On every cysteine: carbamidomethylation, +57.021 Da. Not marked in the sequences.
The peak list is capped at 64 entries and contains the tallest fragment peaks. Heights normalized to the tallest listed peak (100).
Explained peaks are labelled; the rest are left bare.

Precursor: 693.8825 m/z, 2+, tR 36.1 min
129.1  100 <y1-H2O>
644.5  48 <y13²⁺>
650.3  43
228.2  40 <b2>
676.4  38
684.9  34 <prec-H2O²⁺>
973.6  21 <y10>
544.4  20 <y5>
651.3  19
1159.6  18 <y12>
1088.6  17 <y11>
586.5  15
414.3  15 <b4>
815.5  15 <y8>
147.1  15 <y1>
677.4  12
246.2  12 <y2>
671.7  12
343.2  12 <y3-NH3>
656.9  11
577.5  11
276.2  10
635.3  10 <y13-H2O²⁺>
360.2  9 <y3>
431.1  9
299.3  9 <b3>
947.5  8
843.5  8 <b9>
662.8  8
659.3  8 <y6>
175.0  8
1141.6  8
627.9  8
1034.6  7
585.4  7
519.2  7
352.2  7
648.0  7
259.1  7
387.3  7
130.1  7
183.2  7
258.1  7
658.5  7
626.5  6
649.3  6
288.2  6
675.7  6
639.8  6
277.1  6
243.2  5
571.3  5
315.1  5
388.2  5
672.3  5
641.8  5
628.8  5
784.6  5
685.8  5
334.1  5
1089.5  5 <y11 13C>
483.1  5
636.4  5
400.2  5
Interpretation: VKADGTGVDLANVK
Certainty: firm
Modifications: none
Formula: C59H103N17O21
Calculated mass: 1385.7514 Da
Share of listed intensity explained: 51%
Measured neutral mass: 1385.750 Da
Residues the ladder does not order: G5-T6, G7-V8, L10-A11

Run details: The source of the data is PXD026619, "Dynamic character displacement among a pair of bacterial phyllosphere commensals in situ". Species listed for the study: Rhizobium sp. Leaf68 and Sphingomonas sp. Leaf257. The proteins underwent trypsin digestion. The peptide ions were fragmented by HCD; the mass spectrometer was Orbitrap Fusion. Fragment masses are of low resolution, good to about 0.5 m/z.